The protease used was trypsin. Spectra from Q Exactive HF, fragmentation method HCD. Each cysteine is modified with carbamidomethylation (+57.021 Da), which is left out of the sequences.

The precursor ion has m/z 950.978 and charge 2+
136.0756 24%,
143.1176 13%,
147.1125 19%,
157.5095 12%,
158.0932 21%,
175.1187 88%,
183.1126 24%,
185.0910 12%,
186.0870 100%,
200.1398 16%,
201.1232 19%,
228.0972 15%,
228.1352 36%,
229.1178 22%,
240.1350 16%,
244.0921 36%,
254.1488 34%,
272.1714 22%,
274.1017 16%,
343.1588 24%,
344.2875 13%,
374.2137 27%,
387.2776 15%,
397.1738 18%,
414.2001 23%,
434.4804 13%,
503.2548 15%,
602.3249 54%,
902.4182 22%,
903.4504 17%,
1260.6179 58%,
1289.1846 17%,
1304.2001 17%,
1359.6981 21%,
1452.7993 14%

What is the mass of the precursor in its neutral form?
Subtract 1.00728 from the m/z and multiply the result by 2: 1899.941 Da.

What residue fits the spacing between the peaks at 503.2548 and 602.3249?
The two peaks differ by 99.0701; this matches valine (V), residue mass 99.0684.

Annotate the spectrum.
186.09 [b2+], 175.12 [y1+], 1260.62 [y12+], 602.32 [y5+], 228.14 [int NL], 244.09 [int DQ], 374.21 [y3+], 343.16 [int NLD], 414.20 [b4+], 229.12 [int LD], 158.09 [a2+], 201.12 [int LD-CO], 397.17 [b4-NH3+], 200.14 [int NL-CO], 503.25 [y4+]

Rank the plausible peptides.
* ANLDQVSSALANDVEQAR [99%]

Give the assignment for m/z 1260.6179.
Peak m/z 1260.6179 -> y12+: the last 12 residues (SSALANDVEQAR), charge 1+.

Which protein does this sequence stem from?
Uncharacterized protein (CHLRE_11g467580v5, A0A2K3D7D0), residues 1919 to 1936.

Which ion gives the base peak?
m/z 186.0870 is due to b2+, that is, the first 2 residues (AN), charge 1+.

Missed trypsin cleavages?
None present.